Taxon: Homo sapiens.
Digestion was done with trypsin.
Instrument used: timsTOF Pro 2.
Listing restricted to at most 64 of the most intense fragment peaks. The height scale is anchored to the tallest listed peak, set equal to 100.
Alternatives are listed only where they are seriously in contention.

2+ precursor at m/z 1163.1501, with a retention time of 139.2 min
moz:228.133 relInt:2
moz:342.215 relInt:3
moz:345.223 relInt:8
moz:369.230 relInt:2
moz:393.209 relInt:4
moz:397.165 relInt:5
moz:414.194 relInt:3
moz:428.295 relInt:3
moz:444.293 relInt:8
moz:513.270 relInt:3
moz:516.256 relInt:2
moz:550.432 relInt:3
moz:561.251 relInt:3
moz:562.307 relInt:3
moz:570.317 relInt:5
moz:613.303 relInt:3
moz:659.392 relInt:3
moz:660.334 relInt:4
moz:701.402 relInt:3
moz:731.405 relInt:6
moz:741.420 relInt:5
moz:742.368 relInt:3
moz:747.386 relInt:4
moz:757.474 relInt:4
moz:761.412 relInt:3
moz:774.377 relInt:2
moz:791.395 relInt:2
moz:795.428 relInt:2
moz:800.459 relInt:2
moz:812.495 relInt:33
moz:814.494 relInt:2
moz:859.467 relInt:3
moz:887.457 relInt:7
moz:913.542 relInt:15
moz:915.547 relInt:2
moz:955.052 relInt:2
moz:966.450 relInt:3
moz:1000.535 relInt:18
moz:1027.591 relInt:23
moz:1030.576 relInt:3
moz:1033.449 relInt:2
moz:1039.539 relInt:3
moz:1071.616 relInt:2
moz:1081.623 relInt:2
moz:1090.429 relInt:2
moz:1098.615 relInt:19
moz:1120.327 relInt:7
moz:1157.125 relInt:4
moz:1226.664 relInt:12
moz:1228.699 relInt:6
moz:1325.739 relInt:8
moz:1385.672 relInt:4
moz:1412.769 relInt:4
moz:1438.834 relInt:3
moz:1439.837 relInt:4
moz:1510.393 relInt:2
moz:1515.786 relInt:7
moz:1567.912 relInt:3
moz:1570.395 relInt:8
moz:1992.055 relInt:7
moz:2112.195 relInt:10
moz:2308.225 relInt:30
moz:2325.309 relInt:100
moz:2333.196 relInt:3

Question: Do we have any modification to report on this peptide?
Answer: No reportable modification.

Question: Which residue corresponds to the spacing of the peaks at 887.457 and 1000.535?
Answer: The residue mass of leucine or isoleucine (L/I) is 113.084, which matches the gap of 113.078.

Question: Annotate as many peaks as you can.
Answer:
* 345.223 = y3
* 414.194 = DQGL internal
* 444.293 = y4
* 513.270 = b5
* 660.334 = b6
* 742.368 = b7-17
* 812.495 = y8
* 859.467 = a8
* 887.457 = b8
* 913.542 = y9
* 955.052 = y18-17^2+
* 1000.535 = b9
* 1027.591 = y10
* 1081.623 = b10-18
* 1098.615 = y11
* 1226.664 = y12
* 1325.739 = y13
* 1412.769 = b13
* 1438.834 = y14
* 1439.837 = y14 13C

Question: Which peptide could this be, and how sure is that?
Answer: {"VDQGLFVQLVQANTPASLVGLR": "secure"}

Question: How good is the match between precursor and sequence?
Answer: The expected m/z is 1163.1499, making the error +0.2 ppm.

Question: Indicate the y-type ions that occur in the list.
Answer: y3, y4, y8, y9, y10, y11, y12, y13 and y14.

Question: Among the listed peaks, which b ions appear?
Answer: b5, b6, b8, b9 and b13.

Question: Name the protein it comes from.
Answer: Syntenin-2 (SDCBP2, Q9H190), residues 126 to 147.